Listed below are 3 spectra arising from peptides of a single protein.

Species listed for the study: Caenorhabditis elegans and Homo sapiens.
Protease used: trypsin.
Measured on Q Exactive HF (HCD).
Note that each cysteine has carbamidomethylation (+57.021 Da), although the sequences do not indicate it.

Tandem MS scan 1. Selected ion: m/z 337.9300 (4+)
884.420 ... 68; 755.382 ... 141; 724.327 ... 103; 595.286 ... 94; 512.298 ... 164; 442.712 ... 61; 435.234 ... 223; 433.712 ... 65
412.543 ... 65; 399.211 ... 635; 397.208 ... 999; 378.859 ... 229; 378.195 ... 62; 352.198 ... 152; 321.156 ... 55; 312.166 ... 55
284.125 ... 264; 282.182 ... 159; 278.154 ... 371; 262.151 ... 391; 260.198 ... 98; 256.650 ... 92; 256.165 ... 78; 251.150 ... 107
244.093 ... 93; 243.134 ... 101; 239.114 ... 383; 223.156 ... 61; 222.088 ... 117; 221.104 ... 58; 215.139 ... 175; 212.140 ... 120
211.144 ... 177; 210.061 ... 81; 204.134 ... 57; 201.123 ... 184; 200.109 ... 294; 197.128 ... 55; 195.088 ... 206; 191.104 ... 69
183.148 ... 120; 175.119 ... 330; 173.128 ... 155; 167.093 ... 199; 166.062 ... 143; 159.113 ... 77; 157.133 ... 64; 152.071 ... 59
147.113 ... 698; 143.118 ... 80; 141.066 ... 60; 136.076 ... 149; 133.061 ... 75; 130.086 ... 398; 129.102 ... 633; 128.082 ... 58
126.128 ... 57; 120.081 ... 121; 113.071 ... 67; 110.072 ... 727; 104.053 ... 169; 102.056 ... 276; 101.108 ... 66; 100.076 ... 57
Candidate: ITHLENELHSR 0.99
Peak annotations:
immonium E: 102.056
immonium H: 110.072
y1+: 175.119
y3-H2O++: 191.104
b2-H2O+: 197.128
y3++: 200.109
b2+: 215.139
y4++: 256.650
y2+: 262.151
y5-H2O++: 312.166
b3+: 352.198
y6++: 378.195
y9+++: 378.859
y3+: 399.211
y10+++: 412.543
y7-H2O++: 433.712
y7++: 442.712
y4+: 512.298
y6+: 755.382
y7+: 884.420

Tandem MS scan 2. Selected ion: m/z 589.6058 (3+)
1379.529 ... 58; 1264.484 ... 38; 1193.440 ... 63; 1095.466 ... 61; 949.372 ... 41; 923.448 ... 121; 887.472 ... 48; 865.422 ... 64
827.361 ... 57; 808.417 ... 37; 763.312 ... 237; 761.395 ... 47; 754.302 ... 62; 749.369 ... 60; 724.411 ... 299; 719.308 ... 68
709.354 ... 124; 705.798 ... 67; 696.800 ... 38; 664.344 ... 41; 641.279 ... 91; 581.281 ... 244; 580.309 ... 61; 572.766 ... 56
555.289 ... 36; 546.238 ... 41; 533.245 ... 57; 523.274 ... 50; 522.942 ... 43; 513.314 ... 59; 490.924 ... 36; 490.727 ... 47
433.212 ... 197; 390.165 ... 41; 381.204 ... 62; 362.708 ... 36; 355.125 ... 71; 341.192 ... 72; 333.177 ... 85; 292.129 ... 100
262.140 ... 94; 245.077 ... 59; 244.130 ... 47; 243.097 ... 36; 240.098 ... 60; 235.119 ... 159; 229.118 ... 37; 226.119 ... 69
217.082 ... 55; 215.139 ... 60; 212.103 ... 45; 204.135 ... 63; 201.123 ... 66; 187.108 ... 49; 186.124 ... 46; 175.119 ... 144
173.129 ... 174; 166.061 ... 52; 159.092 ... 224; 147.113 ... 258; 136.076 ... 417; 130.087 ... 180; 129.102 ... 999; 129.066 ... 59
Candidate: IKDEWDDFRNDADK 0.99
Peak annotations:
y1-H2O+: 129.102
y1-NH3+: 130.087
y1+: 147.113
immonium W: 159.092
b4-NH3++: 235.119
y2-H2O+: 244.130
y2+: 262.140
y3+: 333.177
y7++: 433.212
y8++: 490.727
int(DFRN): 533.245
y10++: 641.279
y11-H2O++: 696.800
y11++: 705.798
y12-H2O++: 754.302
y12++: 763.312
y13++: 827.361
y7+: 865.422
y9+: 1095.466

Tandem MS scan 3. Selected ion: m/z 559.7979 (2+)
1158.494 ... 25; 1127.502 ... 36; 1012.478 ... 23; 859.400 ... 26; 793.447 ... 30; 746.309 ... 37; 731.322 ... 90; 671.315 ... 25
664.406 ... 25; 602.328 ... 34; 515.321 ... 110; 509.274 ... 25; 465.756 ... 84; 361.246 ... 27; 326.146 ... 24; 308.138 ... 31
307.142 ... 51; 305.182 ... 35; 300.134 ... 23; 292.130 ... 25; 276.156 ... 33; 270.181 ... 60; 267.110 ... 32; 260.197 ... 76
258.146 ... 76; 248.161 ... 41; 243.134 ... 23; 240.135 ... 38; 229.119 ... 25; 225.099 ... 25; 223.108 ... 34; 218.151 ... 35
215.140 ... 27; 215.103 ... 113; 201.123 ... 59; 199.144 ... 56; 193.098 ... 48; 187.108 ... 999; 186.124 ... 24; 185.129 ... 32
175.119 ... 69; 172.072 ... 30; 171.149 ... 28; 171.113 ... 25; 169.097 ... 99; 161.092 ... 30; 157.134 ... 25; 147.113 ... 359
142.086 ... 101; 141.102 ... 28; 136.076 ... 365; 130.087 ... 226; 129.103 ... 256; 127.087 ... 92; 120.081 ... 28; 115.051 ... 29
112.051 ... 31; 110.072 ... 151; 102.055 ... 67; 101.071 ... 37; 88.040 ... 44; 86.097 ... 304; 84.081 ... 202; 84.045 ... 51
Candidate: TSHEYQLLK 0.99
Peak annotations:
immonium E-H2O: 84.045
immonium K-NH3: 84.081
immonium L/I: 86.097
immonium Q: 101.071
immonium E: 102.055
immonium H: 110.072
y1-H2O+: 129.103
y1-NH3+: 130.087
immonium Y: 136.076
y1+: 147.113
a2+: 161.092
y2+: 260.197
b3-H2O+: 308.138
b3+: 326.146
y7++: 465.756
y8++: 509.274
y5+: 664.406
b6+: 746.309
y6+: 793.447
b7+: 859.400

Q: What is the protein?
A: Rootletin-like coiled-coil domain-containing protein (lfi-1, A0A5E4LWV7, Caenorhabditis elegans).